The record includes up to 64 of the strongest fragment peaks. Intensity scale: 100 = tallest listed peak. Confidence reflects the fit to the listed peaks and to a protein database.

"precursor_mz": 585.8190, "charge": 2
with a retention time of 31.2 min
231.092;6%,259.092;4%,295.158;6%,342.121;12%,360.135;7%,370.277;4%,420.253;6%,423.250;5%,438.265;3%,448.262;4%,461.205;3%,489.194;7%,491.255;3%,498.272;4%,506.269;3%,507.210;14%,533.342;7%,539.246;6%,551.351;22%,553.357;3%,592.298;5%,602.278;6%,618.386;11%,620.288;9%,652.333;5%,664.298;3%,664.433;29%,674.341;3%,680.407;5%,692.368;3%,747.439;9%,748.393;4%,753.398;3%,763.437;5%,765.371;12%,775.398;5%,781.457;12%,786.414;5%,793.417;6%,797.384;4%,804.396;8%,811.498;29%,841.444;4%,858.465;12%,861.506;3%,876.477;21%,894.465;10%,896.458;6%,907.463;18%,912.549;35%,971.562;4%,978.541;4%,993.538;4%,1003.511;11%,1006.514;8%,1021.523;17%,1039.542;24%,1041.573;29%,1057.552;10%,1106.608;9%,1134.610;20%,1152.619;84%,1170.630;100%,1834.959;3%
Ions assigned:
- 295.158: y2 +YL
- 423.250: y3 +K
- 551.351: y4 +K
- 664.433: y5 +L
- 811.498: y6 +F
- 912.549: y7 +T
- 1041.573: y8 +E
- 259.092: b2 +EE
- 360.135: b3 +T
- 507.210: b4 +F
- 620.288: b5 +L
- 748.393: b6 +K
- 876.477: b7 +K
- 1039.542: b8 +Y
- 533.342: y4-H2O
- 448.262: y7-NH3++
- 342.121: b3-H2O
- 489.194: b4-H2O
- 602.278: b5-H2O
- 858.465: b7-H2O
- 1021.523: b8-H2O
- 231.092: a2
- 592.298: a5
- 1170.630: precursor
- 370.277: LKK internal
- 420.253: KKY internal
Rank 1: EETFLKKYL
Est. probability: 0.99
Monoisotopic mass: 1169.6332 Da
Bond coverage: 8 of 8
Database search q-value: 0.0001
Protein's organism: Homo sapiens
Observed mass: 1169.623 Da

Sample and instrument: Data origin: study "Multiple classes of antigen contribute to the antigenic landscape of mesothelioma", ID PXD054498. The sample was taken from Homo sapiens. Recorded for this sample: material: pleural effusion cells; clinical group: epithelioid malignant pleural mesothelioma; extract: HLA class I peptides (W6/32 immunoprecipitation). Note that the peptides were measured with no protease digestion. Measured on Bruker Daltonics timsTOF series.